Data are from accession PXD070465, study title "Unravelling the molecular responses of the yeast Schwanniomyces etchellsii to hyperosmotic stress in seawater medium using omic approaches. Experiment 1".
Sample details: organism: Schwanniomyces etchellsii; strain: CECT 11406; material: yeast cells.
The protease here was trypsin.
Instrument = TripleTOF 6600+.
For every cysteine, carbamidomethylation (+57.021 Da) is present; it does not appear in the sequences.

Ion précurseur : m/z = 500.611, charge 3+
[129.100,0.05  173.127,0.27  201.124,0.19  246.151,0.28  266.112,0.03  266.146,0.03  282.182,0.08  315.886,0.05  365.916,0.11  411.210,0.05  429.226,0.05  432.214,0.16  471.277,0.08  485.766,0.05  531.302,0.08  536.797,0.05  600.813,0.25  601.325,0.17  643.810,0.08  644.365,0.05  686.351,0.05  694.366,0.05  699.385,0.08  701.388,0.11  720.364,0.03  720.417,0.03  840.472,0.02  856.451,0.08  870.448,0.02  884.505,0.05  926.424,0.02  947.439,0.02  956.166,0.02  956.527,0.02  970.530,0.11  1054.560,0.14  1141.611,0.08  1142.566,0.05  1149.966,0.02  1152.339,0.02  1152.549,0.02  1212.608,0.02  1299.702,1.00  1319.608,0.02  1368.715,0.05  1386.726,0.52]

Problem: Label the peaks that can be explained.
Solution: 173.127 a2 | 201.124 b2 | 246.151 y2 | 266.146 y5++ | 282.182 b3-H2O | 429.226 b4 | 432.214 y4 | 600.813 y11++ | 644.365 y6 | 701.388 y7 | 856.451 b8 | 1054.560 y10-NH3 | 1299.702 y12 | 1368.715 y13-H2O | 1386.726 y13

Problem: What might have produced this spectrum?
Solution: LSVEDRVGLVADAR (confidence 99%)

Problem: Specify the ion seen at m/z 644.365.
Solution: The signal at m/z 644.365 is annotated y6: the last 6 residues (LVADAR), charge 1+.

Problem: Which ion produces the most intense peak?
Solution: m/z 1299.702 is identified as y12, representing the last 12 residues (VEDRVGLVADAR), charge 1+.